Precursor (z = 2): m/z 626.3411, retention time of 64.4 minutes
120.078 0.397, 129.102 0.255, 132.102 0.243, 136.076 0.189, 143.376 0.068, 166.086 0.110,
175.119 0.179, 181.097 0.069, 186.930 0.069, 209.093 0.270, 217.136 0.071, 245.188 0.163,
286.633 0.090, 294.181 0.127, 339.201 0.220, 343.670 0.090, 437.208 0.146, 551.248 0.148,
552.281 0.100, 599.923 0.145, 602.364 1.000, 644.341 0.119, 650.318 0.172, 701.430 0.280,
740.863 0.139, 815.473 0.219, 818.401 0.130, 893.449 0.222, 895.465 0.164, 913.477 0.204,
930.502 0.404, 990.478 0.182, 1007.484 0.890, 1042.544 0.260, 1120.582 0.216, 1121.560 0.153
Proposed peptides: {"[Gln->pyro-Glu]-QPIDNVSRNLL": 0.99}
Modifications: cyclisation to pyroglutamate on the N-terminus
Measured neutral mass: 1250.668 Da
Order not fixed by the main ion series: Q1-P2, S7-R8
Fragment assignments: 132.102 y1; 245.188 y2; 602.364 y5; 701.430 y6; 815.473 y7; 930.502 y8; 209.093 b2; 437.208 b4; 551.248 b5; 650.318 b6; 893.449 b8; 1007.484 b9; 1120.582 b10; 913.477 y8-NH3; 990.478 b9-NH3; 552.281 b10-NH3(2+); 181.097 a2; 294.181 a3

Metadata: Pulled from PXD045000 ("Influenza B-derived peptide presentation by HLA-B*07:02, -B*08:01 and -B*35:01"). The sample analysed here came from Homo sapiens. The sample: strain: C1R.B*07:02; material: B-lymphoblastoid cells; genotype: transfected with HLA-B*07:02; treatment: uninfected; extract: HLA class I peptides immunopurified with W6/32 antibody; fraction: pool 8. Protease: none. Instrument used: Q Exactive.